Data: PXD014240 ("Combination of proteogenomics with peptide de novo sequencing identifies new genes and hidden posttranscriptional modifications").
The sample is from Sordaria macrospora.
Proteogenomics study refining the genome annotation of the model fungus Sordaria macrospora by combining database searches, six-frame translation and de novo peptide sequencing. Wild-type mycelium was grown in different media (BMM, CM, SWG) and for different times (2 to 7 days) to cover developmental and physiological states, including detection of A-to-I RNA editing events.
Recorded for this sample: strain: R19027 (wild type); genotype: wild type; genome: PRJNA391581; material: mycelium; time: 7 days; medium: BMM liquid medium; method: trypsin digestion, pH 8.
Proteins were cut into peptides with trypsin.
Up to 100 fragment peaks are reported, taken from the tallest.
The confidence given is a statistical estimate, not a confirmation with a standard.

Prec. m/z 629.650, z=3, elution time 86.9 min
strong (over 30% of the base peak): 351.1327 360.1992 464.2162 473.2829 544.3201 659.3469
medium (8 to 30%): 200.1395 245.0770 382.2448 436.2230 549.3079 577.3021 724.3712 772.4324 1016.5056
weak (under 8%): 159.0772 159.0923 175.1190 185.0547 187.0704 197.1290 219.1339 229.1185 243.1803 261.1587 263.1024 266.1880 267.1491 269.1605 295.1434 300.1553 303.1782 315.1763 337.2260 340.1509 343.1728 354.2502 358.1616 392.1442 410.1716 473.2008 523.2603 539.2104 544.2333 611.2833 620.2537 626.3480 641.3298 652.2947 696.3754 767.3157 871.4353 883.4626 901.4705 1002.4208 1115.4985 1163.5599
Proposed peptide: KAC(+47.98)IIFFDEIDAIGGAR (likely)
Labelled peaks:
* 175.1190 = y1 +R
* 303.1782 = y3 +GA
* 360.1992 = y4 +G
* 473.2829 = y5 +I
* 544.3201 = y6 +A
* 659.3469 = y7 +D
* 772.4324 = y8 +I
* 901.4705 = y9 +E
* 1016.5056 = y10 +D
* 1163.5599 = y11 +F
* 200.1395 = b2 +KA
* 351.1327 = b3 +C(+47.98)
* 464.2162 = b4 +I
* 577.3021 = b5 +I
* 724.3712 = b6 +F
* 871.4353 = b7 +F
* 436.2230 = b7++
* 1115.4985 = b9 +DE
* 343.1728 = y4-NH3
* 641.3298 = y7-H2O
* 883.4626 = y9-H2O
* 549.3079 = a5
* 696.3754 = a6
* 159.0772 = internal DA-CO
* 187.0704 = internal DA
* 229.1185 = internal ID
* 245.0770 = internal DE
* 261.1587 = internal IF
* 263.1024 = internal FD
* 267.1491 = internal FF-CO
* 295.1434 = internal FF
* 300.1553 = internal IDA
* 340.1509 = internal DEI-H2O
* 358.1616 = internal DEI
* 392.1442 = internal FDE
* 410.1716 = internal FFD
* 539.2104 = internal FFDE